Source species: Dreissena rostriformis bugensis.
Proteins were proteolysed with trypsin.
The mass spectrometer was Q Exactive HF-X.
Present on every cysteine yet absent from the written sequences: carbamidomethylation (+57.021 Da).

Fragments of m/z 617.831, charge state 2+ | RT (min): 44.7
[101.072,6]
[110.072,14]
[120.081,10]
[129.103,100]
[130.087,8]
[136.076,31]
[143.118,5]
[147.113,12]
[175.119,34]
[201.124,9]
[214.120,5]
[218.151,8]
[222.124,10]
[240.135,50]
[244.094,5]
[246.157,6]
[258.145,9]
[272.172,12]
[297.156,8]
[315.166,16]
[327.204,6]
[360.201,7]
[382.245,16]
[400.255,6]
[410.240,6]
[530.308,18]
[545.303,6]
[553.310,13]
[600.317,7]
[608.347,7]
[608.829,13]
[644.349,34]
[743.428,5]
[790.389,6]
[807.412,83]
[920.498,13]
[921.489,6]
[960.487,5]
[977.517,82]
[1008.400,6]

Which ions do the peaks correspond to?
mz,ion
807.412,y7+
977.517,y9+
240.135,b2-H2O+
175.119,y1+
644.349,y6+
136.076,imm(Y)
530.308,y5+
315.166,b3+
553.310,y10++
608.829,precursor-H2O++
920.498,y8+
258.145,b2+
297.156,b3-H2O+
360.201,y3+
790.389,y7-NH3+
410.240,b4-H2O+
246.157,y2+
960.487,y9-NH3+

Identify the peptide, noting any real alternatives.
1. EKGIYNGLNAR - 0.99

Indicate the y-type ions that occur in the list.
y1, y2, y3, y5, y6, y7, y8, y9 and y10.

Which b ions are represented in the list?
b2 and b3.